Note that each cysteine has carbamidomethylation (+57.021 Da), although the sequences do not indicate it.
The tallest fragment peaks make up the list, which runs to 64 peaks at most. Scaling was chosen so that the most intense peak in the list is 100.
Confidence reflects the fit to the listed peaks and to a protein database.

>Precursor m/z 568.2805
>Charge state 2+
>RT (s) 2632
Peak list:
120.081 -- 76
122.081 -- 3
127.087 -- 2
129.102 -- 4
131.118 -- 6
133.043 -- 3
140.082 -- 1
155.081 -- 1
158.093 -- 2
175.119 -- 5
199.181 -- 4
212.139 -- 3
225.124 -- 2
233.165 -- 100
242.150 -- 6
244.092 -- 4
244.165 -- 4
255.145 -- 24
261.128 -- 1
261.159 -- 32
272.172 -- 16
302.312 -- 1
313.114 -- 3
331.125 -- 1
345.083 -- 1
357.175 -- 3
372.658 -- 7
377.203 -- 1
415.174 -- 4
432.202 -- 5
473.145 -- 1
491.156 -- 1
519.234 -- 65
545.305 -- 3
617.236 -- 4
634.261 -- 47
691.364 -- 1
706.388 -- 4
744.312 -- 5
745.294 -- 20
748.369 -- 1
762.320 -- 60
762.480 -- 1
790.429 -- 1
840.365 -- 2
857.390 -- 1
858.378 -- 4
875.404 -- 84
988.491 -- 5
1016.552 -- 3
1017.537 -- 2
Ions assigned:
- 175.119: y1
- 272.172: y2
- 432.202: y3
- 519.234: y4
- 634.261: y5
- 762.320: y6
- 875.404: y7
- 988.491: y8
- 261.159: b2
- 158.093: y1-NH3
- 255.145: y2-NH3
- 415.174: y3-NH3
- 617.236: y5-NH3
- 744.312: y6-H2O
- 745.294: y6-NH3
- 372.658: y6-H2O++
- 857.390: y7-H2O
- 858.378: y7-NH3
- 233.165: a2
- 242.150: int IQ
- 244.092: int QD
- 313.114: int QDS-H2O
- 331.125: int QDS
- 357.175: int IQD
- 491.156: int QDSC
- 120.081: imm. F
- 133.043: imm. C(cam)
Putative peptide: FIIQDSCPR
ID confidence: firm
Molecular formula: C49H78N14O15S
Calculated mass: 1134.5492 Da
Share of listed intensity explained: 91%
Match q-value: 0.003
Protein match: Uromodulin (Umod, Q91X17)
Precursor neutral mass: 1134.546 Da

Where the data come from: The sample comes from Mus musculus. Sample conditions: material: urine; treatment: untreated (before hormone pellet); time: 0 weeks. Digest: trypsin. These are HCD spectra acquired on Q Exactive.